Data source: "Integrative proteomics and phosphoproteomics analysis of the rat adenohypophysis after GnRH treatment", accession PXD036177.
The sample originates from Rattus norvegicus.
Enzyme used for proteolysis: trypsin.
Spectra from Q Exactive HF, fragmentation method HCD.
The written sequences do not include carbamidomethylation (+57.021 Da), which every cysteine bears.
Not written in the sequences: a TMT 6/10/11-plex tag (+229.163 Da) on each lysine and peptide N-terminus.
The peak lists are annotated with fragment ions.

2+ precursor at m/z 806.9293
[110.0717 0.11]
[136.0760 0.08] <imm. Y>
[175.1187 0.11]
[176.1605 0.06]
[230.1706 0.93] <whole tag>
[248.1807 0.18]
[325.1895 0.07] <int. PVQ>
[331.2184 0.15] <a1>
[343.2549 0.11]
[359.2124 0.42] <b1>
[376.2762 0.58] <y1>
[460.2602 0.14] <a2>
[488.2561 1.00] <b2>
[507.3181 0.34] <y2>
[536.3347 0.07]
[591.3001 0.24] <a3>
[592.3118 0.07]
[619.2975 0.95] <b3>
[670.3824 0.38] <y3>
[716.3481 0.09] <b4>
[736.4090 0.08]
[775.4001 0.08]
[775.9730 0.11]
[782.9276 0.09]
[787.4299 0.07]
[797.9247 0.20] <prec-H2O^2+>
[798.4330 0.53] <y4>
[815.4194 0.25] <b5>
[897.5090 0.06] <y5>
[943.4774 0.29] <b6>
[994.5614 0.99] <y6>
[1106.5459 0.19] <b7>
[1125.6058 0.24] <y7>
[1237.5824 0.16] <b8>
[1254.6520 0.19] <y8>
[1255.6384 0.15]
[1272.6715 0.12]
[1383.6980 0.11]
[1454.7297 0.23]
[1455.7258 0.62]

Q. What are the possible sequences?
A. EEMPVQYMK [near certain]